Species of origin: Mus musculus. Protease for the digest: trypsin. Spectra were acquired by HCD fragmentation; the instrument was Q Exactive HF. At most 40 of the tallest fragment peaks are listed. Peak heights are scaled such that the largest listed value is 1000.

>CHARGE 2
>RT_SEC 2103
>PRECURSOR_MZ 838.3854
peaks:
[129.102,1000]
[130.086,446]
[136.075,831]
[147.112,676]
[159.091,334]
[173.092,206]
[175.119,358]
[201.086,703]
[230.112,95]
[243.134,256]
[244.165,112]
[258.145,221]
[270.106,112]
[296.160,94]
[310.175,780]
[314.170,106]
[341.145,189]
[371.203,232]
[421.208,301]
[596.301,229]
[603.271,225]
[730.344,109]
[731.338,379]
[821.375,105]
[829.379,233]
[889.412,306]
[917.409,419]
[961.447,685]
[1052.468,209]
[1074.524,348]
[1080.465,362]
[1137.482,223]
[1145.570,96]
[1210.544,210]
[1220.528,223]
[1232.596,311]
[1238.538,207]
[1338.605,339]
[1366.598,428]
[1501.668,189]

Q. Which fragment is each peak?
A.
129.10 → y1-H2O
130.09 → y1-NH3
136.08 → imm(Y)
147.11 → y1
159.09 → imm(W)
230.11 → internal TQ
310.18 → y2
421.21 → y3-NH3
596.30 → y5
603.27 → b5
730.34 → y11^2+
829.38 → p-H2O^2+
889.41 → a7
917.41 → b7
1080.47 → b8
1137.48 → b9
1210.54 → a10
1220.53 → b10-H2O
1238.54 → b10
1338.61 → a11
1366.60 → b11

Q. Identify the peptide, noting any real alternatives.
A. TDRTEQWYGTQYK
Assignment confidence: 99%

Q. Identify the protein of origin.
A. Insulin-degrading enzyme (Ide, Q9JHR7), residues 489 to 501.

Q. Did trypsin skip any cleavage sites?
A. Cleavage was missed after R3, for a total of 1.